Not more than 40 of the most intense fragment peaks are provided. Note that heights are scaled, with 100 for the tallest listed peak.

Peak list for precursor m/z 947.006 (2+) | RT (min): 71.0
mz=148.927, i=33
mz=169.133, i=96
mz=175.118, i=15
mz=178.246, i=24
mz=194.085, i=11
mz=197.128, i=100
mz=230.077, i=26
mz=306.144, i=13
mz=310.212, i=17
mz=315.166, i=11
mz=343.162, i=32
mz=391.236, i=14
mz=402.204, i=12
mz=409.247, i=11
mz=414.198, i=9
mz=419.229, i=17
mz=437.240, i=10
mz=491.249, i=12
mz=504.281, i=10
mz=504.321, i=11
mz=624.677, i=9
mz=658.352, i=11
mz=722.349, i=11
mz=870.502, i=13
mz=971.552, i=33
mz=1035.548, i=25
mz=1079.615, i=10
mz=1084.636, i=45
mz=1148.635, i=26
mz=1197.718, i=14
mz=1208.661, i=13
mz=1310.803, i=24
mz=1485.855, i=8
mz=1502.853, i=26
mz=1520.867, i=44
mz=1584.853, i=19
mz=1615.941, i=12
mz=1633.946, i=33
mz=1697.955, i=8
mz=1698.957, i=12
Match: NDLAASLEFTIVDILMK (prob. 90%)
Mods: none
Chemical formula: C85H141N19O27S
Matched intensity: 14%
Bonds covered: 7 of 16
Source protein: tRNA N6-adenosine threonylcarbamoyltransferase (tsaD, A0A1P8JN49)
Position in protein: 245-261
Species: Prevotella intermedia
Order not fixed by the main ion series: N1-D2, A5-L7, F9-D13, L15-K17
Ions assigned:
b2	230.08
a3	315.17
b3	343.16
y3	391.24
b4	414.20
y4	504.32
y9	1079.62
y10	1208.66

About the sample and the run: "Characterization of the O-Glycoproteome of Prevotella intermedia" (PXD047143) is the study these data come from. organism=Prevotella intermedia ATCC 25611 = DSM 20706. Recorded for this sample: strain: ATCC 25611. Protein cleavage by trypsin. Mass spectrometer: Orbitrap Fusion Lumos.